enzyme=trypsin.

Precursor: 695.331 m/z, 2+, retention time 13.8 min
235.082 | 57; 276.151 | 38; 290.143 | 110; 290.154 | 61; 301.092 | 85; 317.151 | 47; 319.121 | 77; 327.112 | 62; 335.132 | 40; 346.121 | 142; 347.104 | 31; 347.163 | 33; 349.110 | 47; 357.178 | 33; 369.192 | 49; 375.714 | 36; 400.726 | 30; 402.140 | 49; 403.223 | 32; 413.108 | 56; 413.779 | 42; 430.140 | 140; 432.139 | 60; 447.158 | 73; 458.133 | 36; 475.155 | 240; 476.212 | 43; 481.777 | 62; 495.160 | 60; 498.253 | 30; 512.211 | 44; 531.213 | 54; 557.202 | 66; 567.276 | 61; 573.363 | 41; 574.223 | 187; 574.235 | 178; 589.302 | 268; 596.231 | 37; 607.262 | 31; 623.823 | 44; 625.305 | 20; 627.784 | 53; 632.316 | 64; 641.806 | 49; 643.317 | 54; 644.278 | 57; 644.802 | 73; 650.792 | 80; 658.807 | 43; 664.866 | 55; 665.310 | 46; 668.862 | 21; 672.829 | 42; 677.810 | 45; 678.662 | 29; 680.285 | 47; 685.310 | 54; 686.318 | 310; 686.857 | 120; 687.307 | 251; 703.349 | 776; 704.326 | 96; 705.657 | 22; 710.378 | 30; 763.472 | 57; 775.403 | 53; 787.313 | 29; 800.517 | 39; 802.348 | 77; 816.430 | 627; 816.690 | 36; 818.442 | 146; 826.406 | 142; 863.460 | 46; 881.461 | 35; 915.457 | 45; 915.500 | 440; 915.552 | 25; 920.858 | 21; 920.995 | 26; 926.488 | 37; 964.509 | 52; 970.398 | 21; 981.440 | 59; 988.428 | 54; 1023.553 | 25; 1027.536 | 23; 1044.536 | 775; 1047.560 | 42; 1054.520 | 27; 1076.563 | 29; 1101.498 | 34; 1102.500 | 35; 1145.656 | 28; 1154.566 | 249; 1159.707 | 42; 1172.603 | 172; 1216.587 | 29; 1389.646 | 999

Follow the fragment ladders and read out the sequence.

Neutral precursor mass: 1388.647 Da, from m/z 695.331 at charge 2+.

Stepping through the y ions from the C-terminus, beginning from water plus a proton (19.018):
y2 290.143: +271.125 = a gap that fits D + R (order open)
y3 403.223: +113.080 = L/I
y4 589.302: +186.079 = W
y5 703.349: +114.047 = N
y6 816.430: +113.081 = L/I
y7 915.500: +99.070 = V
y8 1044.536: +129.036 = E
y9 1172.603: +128.067 = Q
The gap from the last y ion to the whole peptide (MH+) is 217.05, which corresponds to C(+57.02) with the terminal +57.02

b series read N-terminus first; origin at a proton (1.007):
b? 346.121: +345.114 = residues left unassigned
b? 475.155: +129.034 = E
b? 574.235: +99.080 = V
b? 687.307: +113.072 = L/I

Putting the steps together: [+57.0215]-C[+57.0215]QEVLNWL<gap 271.125>. This is not a full sequence. Each L may be isoleucine.

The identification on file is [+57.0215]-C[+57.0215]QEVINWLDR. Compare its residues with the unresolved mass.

271.125 Da is DR, whose residues add up to 271.128.
Calculated mass 1388.651 Da; observed 1388.647 Da.

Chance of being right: 0.90
Assigned peaks: {"290.143": "y2", "403.223": "y3", "589.302": "y4", "703.349": "y5", "816.430": "y6", "915.500": "y7", "1044.536": "y8", "1172.603": "y9", "346.121": "b2", "475.155": "b3", "574.235": "b4", "687.307": "b5", "1154.566": "y9-H2O", "458.133": "b3-NH3", "557.202": "b4-NH3", "970.398": "b7-NH3", "447.158": "a3", "686.318": "p-H2O^2", "1389.646": "p"}